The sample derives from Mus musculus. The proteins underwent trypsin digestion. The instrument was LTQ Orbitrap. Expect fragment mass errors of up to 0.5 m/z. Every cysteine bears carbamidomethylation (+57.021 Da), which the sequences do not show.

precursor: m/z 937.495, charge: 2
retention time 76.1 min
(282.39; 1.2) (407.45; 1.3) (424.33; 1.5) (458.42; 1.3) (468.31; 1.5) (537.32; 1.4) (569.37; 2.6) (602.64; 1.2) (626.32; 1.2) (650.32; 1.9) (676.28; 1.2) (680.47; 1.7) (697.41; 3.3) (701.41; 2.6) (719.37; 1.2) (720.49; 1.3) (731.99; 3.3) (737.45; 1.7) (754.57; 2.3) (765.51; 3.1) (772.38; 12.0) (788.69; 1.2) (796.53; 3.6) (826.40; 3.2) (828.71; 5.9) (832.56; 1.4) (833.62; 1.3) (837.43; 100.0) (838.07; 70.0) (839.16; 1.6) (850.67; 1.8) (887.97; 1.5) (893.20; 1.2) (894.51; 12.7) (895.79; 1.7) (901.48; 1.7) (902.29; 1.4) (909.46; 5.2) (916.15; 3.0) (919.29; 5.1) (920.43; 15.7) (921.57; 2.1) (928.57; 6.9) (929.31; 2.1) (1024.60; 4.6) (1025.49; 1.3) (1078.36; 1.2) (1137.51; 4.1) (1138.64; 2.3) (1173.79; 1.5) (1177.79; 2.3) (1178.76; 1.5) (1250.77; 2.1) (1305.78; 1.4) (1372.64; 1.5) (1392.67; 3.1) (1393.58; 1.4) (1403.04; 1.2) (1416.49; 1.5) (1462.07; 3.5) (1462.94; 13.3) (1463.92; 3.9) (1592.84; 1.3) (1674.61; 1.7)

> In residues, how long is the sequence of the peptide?
A total of 17 residues.

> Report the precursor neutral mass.
Neutral mass = 2 × (m/z − 1.00728) = 1872.975 Da.

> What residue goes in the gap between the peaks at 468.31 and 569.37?
Difference 101.06, in line with threonine (T) (residue mass 101.05).

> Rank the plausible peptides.
VTPNPDLLDLVQTADEK[Label:13C(6)] (confident)

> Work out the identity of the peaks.
468.31 -> y4 | 569.37 -> y5 | 697.41 -> y6 | 796.53 -> y7 | 909.46 -> y8 | 1024.60 -> y9 | 1250.77 -> y11 | 1462.94 -> y13 | 731.99 -> y13²⁺ | 837.43 -> y15²⁺ | 1177.79 -> b11 | 1305.78 -> b12 | 1592.84 -> b15 | 828.71 -> y15-H2O²⁺ | 928.57 -> precursor-H2O²⁺ | 1025.49 -> y9 13C | 1178.76 -> b11 13C | 1463.92 -> y13 13C

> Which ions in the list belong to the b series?
b11, b12 and b15.

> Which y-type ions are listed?
y4, y5, y6, y7, y8, y9, y11, y13 and y15.